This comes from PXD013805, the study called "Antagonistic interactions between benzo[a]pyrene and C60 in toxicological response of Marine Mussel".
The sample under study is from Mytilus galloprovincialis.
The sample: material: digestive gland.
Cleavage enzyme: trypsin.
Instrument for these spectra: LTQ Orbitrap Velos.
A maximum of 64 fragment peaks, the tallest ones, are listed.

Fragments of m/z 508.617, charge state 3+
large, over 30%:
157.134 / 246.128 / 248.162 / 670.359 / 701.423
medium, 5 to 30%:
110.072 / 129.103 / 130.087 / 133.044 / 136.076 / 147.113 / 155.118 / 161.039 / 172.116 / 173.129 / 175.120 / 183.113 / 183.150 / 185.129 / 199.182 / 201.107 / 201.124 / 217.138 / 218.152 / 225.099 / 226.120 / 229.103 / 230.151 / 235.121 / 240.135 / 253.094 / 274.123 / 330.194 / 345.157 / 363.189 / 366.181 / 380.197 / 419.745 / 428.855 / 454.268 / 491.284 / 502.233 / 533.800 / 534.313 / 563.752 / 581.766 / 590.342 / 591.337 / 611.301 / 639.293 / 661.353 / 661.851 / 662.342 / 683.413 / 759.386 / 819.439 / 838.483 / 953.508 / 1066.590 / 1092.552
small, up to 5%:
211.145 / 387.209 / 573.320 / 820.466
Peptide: AIC(+57.02)ILDHPIKDTK 99%
Theoretical neutral mass: 1522.8177 Da
Residues the ladder does not order: A1-I2, P8-I9
Assigned peaks: 157.134 a2, 246.128 int(IC(+57.02)-CO), 248.162 y2, 670.359 y11^2+, 701.423 y6, 129.103 y1-H2O, 274.123 int(IC(+57.02)), 185.129 b2, 590.342 y10^2+, 147.113 y1, 183.150 int(PI-CO), 253.094 int(DH), 133.044 immonium C(cam), 533.800 y9^2+, 838.483 y7, 661.851 y11-NH3^2+, 1066.590 y9, 491.284 y4, 363.189 y3, 366.181 int(LDH), 230.151 y2-H2O, 225.099 int(DH-CO), 502.233 int(C(+57.02)ILD), 953.508 y8, 661.353 y11-H2O^2+, 345.157 b3, 419.745 y7^2+, 454.268 int(PIKD), 235.121 int(HP), 130.087 y1-NH3, 110.072 immonium H, 683.413 y6-H2O, 387.209 int(IC(+57.02)I), 820.466 y7-H2O, 211.145 int(PI)